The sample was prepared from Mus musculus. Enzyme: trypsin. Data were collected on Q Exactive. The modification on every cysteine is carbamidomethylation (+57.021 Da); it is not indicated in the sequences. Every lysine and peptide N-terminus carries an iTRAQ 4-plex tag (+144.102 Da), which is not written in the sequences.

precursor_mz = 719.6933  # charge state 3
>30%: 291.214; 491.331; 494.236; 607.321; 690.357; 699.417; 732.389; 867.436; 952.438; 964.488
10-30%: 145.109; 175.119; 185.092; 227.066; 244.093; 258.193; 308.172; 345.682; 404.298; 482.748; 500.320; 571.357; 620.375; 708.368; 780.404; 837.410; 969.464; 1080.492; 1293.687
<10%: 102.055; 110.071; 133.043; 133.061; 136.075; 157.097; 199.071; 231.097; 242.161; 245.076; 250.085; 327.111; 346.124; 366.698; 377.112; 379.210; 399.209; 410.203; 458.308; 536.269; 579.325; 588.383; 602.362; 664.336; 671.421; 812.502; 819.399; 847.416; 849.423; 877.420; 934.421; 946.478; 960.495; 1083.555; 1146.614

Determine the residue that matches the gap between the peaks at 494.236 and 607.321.
The residue matching the gap of 113.085 is leucine or isoleucine (L/I), residue mass 113.084.

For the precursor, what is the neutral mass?
Neutral mass: 2156.058 Da; formula: (m/z − 1.00728) × 3.

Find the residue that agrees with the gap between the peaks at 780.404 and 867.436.
Gap 87.032: serine (S), residue mass 87.032.

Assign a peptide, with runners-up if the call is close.
YADLTEDQLPSCESLK, very strong, 99%

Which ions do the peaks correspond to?
291.214: y1, 404.298: y2, 491.331: y3, 620.375: y4, 780.404: y5, 867.436: y6, 964.488: y7, 482.748: y7^2+, 308.172: b1, 379.210: b2, 494.236: b3, 607.321: b4, 708.368: b5, 837.410: b6, 952.438: b7, 1080.492: b8, 602.362: y4-H2O, 849.423: y6-H2O, 946.478: y7-H2O, 690.357: b5-H2O, 819.399: b6-H2O, 934.421: b7-H2O, 579.325: a4, 157.097: internal PS-CO, 185.092: internal PS, 227.066: internal ED-H2O, 231.097: internal TE, 244.093: internal DQ, 245.076: internal ED, 346.124: internal TED, 377.112: internal SCE, 102.055: imm(E), 133.043: imm(C(cam)), 136.075: imm(Y), 145.109: cleaved tag

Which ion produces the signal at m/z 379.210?
The peak at m/z 379.210 belongs to b2, i.e. the first 2 residues (YA), charge 1+.

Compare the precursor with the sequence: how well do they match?
Error +1.4 ppm vs. calculated m/z 719.6923.

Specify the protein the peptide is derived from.
Phosphoglycerate mutase 1 (Pgam1, Q9DBJ1), residues 142 to 157.

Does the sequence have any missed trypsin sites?
No missed sites.